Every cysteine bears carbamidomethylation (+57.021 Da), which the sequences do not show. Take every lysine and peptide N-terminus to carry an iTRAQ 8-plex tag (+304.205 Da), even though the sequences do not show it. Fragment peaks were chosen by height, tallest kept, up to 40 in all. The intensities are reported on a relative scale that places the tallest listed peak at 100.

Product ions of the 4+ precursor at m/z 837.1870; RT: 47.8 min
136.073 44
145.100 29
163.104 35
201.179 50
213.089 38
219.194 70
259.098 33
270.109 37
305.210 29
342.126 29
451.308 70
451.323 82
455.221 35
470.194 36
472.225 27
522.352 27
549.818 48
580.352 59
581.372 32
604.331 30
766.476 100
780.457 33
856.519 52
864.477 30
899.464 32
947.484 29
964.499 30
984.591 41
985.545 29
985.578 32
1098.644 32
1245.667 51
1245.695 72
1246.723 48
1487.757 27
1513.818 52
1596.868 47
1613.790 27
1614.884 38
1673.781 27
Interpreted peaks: 136.073 [Y immonium], 270.109 [internal PDG], 451.323 [y1], 470.194 [internal PDGAE], 549.818 [b7²⁺], 580.352 [y2], 856.519 [y4], 985.545 [b6], 1098.644 [b7], 1245.695 [b8], 1513.818 [b12], 1596.868 [b13-H2O], 1614.884 [b13]
Leading candidate: LEGPHFIFPGGGTMFPDGAEQYIEK 90%
PTMs: only the fixed ones; Molecular formula: C141[13C]14H229N35[15N]2O43S; Precursor mass error: +5.6 ppm; Matched intensity: 38%; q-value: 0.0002; Order not shown by the fragments: L1-F6, P9-G12, M14-Q21, Y22-I23

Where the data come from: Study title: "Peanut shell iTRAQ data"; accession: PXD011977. The origin of the sample is Arachis hypogaea. Experimental condition: run type: fraction series; material: shell; extract: high-pH reversed-phase peptide fraction; itraq channels: mixed treatment conditions. Proteins were proteolysed with trypsin. MS used: TripleTOF 5600.